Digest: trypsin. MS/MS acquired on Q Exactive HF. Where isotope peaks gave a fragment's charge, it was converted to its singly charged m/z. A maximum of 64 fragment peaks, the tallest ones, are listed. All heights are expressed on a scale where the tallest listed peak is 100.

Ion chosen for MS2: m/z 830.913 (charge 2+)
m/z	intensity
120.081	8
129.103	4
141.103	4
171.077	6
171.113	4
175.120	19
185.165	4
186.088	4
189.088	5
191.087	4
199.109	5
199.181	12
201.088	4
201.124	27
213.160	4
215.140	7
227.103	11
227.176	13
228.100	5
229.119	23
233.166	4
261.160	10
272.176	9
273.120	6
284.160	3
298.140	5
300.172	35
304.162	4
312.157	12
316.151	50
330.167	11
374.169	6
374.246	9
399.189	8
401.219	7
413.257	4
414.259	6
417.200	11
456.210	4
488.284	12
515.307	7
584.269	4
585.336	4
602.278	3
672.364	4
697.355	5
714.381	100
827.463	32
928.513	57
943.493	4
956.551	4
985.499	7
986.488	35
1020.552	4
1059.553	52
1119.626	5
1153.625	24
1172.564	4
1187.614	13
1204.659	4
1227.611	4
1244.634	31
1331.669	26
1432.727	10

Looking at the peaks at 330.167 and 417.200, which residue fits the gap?
The gap is 87.033, which matches serine (S), residue mass 87.032.

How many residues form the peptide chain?
Its length is 15 residues.

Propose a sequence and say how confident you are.
DLTSGQMTLPEALER
Assignment confidence: firm, 99%

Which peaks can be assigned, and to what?
714.381 y6; 928.513 y8; 1059.553 y9; 827.463 y7; 1244.634 y11; 201.124 a2; 1331.669 y12; 229.119 b2; 175.120 y1; 1187.614 y10; 488.284 y4; 312.157 b3-H2O; 417.200 b4; 227.103 int. PE; 330.167 b3; 1432.727 y13; 399.189 b4-H2O; 215.140 int. LT; 273.120 int. SGQ; 374.169 int. TSGQ; 171.077 int. TS-H2O; 298.140 int. PEA; 199.109 int. PE-CO; 697.355 y6-NH3; 189.088 int. TS; 584.269 b6-H2O; 186.088 int. GQ; 456.210 b5-H2O; 1227.611 y11-NH3; 304.162 y2; 201.088 int. EA; 602.278 b6

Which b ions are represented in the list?
b2, b3, b4 and b6.

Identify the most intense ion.
The ion y6 accounts for m/z 714.381: the last 6 residues (PEALER), charge 1+.

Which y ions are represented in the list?
y1, y2, y4, y6, y7, y8, y9, y10, y11, y12 and y13.